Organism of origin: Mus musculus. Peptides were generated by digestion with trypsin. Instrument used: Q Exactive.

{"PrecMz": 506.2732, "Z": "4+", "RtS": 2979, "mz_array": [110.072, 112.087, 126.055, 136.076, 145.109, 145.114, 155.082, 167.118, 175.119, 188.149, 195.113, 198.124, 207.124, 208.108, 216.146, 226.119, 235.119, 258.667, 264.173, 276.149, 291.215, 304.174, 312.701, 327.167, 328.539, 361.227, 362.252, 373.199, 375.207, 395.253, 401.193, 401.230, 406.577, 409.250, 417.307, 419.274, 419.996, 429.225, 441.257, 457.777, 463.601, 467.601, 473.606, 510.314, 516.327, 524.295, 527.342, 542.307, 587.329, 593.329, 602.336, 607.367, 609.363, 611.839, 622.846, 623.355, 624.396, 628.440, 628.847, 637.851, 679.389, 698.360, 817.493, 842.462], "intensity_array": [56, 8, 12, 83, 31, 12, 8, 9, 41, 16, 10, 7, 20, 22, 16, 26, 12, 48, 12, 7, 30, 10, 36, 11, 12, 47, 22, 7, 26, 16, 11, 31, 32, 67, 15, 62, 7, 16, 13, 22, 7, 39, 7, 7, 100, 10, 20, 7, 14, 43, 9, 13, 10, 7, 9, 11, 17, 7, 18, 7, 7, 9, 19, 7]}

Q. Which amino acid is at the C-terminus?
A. K, lysine.

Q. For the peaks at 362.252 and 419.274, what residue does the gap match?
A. The distance between the peaks is 57.022, which fits the residue mass of glycine (G), 57.021.

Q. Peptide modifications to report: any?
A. Yes, it carries an iTRAQ 4-plex tag on the N-terminus, an iTRAQ 4-plex tag on K1, phosphorylation on S4 and an iTRAQ 4-plex tag on K14.

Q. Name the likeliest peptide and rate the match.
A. [+144.1021]-K[+144.1021]PPS[+79.9663]HPPPHYPGAK[+144.1021]
Probability: 0.99

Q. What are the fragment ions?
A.
291.22	y1
362.25	y2
419.27	y3
516.33	y4
258.67	y4(2+)
679.39	y5
417.31	b1
817.49	b5-H3PO4
409.25	b5-H3PO4(2+)
457.78	b6-H3PO4(2+)
623.36	b9-H3PO4(2+)
155.08	PG internal
167.12	PP-CO internal
195.11	PP internal
207.12	HP-CO internal
226.12	PGA internal
235.12	HP internal
429.23	HPPP internal
110.07	Imm-H
136.08	Imm-Y
145.11	intact tag

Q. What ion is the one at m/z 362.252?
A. m/z 362.252: y2, the last 2 residues (AK), charge 1+.

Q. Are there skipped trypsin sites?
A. None present.